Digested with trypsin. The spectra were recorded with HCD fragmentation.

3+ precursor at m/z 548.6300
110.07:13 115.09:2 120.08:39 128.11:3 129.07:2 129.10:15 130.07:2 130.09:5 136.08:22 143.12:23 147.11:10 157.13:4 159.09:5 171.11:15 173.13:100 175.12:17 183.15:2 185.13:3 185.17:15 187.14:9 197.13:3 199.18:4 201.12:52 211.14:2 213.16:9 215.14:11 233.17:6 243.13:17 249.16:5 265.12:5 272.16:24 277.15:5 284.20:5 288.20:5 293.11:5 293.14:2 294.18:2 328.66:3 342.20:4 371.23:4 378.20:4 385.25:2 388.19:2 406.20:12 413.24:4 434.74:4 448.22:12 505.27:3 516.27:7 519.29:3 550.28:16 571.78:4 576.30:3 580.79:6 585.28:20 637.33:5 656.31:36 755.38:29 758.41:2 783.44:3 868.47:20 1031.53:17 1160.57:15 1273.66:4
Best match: SLAVIEYLVAHGSER
P(correct): 0.90
Intensity explained: 79%
Cleavages seen: 11 of 14
Precursor neutral mass: 1642.868 Da
Residues the ladder does not order: S1-L2, G12-E14
Identified fragments: imm H = 110.07; imm Y = 136.08; int AV-CO = 143.12; int LA-CO = 157.13; int AV = 171.11; a2 = 173.13; y1 = 175.12; int LA = 185.13; int VI-CO = 185.17; b2 = 201.12; int VI = 213.16; int IE-CO = 215.14; int IE = 243.13; int YL-CO = 249.16; b3 = 272.16; int YL = 277.15; int LAV = 284.20; y5^2+ = 293.14; y6^2+ = 328.66; int VIE = 342.20; b4 = 371.23; y7^2+ = 378.20; int IEY-H2O = 388.19; int IEY = 406.20; int AVIE = 413.24; y8^2+ = 434.74; y4 = 448.22; int VIEY = 505.27; y9^2+ = 516.27; int IEYL = 519.29; y10-H2O^2+ = 571.78; y10^2+ = 580.79; y5 = 585.28; y11^2+ = 637.33; y6 = 656.31; y7 = 755.38; b7-H2O = 758.41; y8 = 868.47; y9 = 1031.53; y10 = 1160.57; y11 = 1273.66